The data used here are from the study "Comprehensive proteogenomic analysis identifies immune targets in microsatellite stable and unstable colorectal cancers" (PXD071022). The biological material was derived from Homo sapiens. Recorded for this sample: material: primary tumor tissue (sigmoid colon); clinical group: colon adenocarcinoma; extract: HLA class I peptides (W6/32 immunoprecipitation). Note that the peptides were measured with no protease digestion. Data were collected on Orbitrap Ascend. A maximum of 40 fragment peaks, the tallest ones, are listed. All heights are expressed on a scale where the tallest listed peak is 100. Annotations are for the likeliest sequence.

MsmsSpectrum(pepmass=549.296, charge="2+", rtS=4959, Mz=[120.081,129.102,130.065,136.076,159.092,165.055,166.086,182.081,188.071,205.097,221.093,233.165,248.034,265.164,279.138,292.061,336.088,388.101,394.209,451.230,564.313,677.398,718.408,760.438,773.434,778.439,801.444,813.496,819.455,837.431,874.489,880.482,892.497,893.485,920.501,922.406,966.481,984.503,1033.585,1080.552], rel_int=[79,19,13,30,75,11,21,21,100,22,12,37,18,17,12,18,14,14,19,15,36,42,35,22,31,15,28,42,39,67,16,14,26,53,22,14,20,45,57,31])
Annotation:
- imm. F, 120.081
- a2, 233.165
- y2, 279.138
- b6, 718.408
- y7-CH4SO, 773.434
- b7-H2O, 801.444
- b7, 819.455
- y7, 837.431
- y8-CH4SO, 920.501
- b8, 966.481
- y8, 984.503
Top hit: IFMRVATM[+15.9949]L, 99%
Modifications: oxidation on M8
Chemical formula: C49H84N12O12S2
Calculated monoisotopic mass: 1096.5773 Da
Intensity explained: 34%
Species: Homo sapiens
Order not shown by the fragments: M3-A6